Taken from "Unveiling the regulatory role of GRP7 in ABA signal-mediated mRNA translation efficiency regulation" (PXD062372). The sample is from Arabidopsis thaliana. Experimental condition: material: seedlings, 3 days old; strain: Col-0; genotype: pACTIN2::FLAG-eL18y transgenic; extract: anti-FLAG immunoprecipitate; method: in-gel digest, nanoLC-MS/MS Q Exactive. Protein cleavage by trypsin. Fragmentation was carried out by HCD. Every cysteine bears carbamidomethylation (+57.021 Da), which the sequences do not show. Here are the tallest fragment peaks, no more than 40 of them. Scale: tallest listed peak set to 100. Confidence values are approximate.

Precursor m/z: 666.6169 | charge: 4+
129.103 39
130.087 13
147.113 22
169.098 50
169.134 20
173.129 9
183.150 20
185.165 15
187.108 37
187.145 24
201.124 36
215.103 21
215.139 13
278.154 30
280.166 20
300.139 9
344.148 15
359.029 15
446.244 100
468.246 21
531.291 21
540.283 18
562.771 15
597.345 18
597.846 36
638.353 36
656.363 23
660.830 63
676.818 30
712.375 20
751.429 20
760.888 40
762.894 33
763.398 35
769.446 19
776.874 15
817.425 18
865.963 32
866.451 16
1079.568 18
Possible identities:
1. EDKIAVLVGTITDDLRVHEIPAMK 90%
PTMs: none
Monoisotopic mass: 2662.4364 Da
Mass error: +0.8 ppm
Backbone bonds with an ion: 9 of 23
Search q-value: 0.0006
Neutral mass: 2662.438 Da
Annotated peaks:
y1+: 147.113
y2+: 278.154
y4+: 446.244
y5++: 280.166
y10++: 597.345
y12++: 712.375
y13++: 762.894
b6+: 656.363
b7+: 769.446
y1-H2O+: 129.103
y1-NH3+: 130.087
b4-H2O+: 468.246
b6-H2O+: 638.353
b7-H2O+: 751.429
internal PAM: 300.139
internal DDL: 344.148
y13++ iso1: 763.398